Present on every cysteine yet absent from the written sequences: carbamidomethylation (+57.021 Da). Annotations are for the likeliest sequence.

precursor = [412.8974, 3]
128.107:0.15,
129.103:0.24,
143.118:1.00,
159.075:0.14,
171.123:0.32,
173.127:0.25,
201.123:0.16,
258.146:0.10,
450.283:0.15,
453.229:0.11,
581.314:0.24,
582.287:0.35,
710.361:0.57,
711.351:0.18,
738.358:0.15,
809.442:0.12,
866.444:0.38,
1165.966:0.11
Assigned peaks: 450.283: y3+; 581.314: y4+; 710.361: y5+; 809.442: y6+; 866.444: y7+; 129.103: y1-H2O+; 143.118: a2+; 159.075: int. TG; 173.127: int. VT-CO; 201.123: int. VT; 258.146: int. VTG
Putative IDs:
1) AVVTGVEMFRK [firm]
Elemental formula: C55H93N15O15S; Precursor error: +0.6 ppm; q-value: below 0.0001; Protein's organism: Streptococcus pneumoniae; Measured neutral mass: 1235.670 Da

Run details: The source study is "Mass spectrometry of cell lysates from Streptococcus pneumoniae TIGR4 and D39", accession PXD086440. The study's record names Streptococcus pneumoniae TIGR4 and Streptococcus pneumoniae D39. Sample conditions: strain: D39; genotype: wild type; material: cell lysate; extract: size-exclusion fractions 4-5, >10 kDa, SDS-PAGE band. Cleavage enzyme: trypsin. MS/MS acquired on Q Exactive HF.